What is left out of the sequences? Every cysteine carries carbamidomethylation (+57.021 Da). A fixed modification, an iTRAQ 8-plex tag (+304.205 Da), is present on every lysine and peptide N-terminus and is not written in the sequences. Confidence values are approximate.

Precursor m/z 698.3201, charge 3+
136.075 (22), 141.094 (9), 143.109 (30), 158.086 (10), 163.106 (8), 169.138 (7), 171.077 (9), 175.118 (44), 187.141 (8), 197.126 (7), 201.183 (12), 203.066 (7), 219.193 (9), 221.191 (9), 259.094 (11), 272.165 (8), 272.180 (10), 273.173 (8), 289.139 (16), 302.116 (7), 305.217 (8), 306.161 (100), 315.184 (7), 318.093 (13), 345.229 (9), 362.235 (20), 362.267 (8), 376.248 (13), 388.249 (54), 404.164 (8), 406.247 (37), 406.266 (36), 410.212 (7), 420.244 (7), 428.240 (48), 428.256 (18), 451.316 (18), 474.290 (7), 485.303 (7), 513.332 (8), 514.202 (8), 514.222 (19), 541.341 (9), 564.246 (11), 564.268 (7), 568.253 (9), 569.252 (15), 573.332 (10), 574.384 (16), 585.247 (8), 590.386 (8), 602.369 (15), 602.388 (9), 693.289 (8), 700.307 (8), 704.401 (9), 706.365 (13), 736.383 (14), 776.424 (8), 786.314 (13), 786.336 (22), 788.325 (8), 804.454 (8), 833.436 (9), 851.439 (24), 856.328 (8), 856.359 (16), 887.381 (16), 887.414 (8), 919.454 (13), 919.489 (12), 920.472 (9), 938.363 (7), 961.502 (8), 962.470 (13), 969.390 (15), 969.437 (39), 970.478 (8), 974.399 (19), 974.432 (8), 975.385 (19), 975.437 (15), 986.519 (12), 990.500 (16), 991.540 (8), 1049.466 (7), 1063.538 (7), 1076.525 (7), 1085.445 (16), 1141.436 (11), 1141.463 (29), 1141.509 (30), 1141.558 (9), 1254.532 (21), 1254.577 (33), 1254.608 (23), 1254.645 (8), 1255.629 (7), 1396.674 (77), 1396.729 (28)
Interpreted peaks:
| m/z | ion |
|---|---|
| 175.118 | y1+ |
| 305.217 | tag ion |
| 306.161 | y2+ |
| 318.093 | int(SDD) |
| 404.164 | y3-NH3+ |
| 406.266 | b1+ |
| 485.303 | b2-H2O+ |
| 568.253 | y4+ |
| 574.384 | a3+ |
| 602.388 | b3+ |
| 786.336 | y6+ |
| 804.454 | b5+ |
| 887.381 | y7+ |
| 919.454 | b6+ |
| 974.399 | y8+ |
| 990.500 | b7+ |
| 1085.445 | y9-H2O+ |
Call: TPVSDDAESTSMFDMR (firm)
Mods: only the fixed ones
Chemical formula: C79[13C]7H137N22[15N]O33S2
Theoretical neutral mass: 2091.9396 Da
Bond coverage: 11 of 15
Protein's organism: Felis catus
Neutral mass: 2091.938 Da
Order not shown by the fragments: P2-V3, S4-D5, S11-M12, F13-D14

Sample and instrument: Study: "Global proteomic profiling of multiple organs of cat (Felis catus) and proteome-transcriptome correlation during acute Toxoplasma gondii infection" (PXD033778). Source species: Felis catus. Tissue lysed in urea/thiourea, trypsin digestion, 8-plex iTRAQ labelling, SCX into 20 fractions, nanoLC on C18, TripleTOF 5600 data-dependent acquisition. Experimental condition: time: 7 days post-infection. The digest was prepared with trypsin. Mass spectrometer: TripleTOF 5600.